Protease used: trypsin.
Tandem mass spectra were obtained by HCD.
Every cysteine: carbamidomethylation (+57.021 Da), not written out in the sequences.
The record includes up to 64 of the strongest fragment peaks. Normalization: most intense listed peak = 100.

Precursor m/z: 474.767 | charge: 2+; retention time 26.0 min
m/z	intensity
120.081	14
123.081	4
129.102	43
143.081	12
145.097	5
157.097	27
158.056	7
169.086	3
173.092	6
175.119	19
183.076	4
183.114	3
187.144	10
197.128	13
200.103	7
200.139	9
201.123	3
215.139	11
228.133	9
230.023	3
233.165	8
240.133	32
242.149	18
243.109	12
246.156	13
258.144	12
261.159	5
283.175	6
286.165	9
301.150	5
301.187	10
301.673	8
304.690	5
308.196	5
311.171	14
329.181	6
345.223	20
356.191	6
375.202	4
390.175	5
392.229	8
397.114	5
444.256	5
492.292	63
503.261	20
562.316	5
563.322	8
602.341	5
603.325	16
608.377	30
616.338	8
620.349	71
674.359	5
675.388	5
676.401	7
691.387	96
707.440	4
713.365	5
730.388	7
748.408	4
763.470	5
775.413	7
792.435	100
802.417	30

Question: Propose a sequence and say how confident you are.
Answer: [+43.0058]-LTAQFVAR
P(correct): 99%
Alternatives: none close

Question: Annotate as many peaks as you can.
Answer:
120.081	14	immonium F
123.081	4	?
129.102	43	a(1)+
143.081	12	?
145.097	5	internal TA-CO
157.097	27	b(1)+
158.056	7	?
169.086	3	?
173.092	6	internal TA
175.119	19	y(1)+
183.076	4	?
183.114	3	?
187.144	10	?
197.128	13	?
200.103	7	internal AQ
200.139	9	?
201.123	3	?
215.139	11	?
228.133	9	?
230.023	3	?
233.165	8	?
240.133	32	b(2)-H2O+
242.149	18	?
243.109	12	?
246.156	13	y(2)+
258.144	12	b(2)+
261.159	5	?
283.175	6	?
286.165	9	?
301.150	5	internal TAQ
301.187	10	a(3)+
301.673	8	?
304.690	5	?
308.196	5	?
311.171	14	b(3)-H2O+
329.181	6	b(3)+
345.223	20	y(3)+
356.191	6	?
375.202	4	internal QFV
390.175	5	?
392.229	8	?
397.114	5	?
444.256	5	?
492.292	63	y(4)+
503.261	20	?
562.316	5	?
563.322	8	?
602.341	5	?
603.325	16	y(5)-NH3+
608.377	30	?
616.338	8	?
620.349	71	y(5)+
674.359	5	y(6)-NH3+
675.388	5	?
676.401	7	?
691.387	96	y(6)+
707.440	4	?
713.365	5	?
730.388	7	?
748.408	4	?
763.470	5	?
775.413	7	y(7)-NH3+
792.435	100	y(7)+
802.417	30	?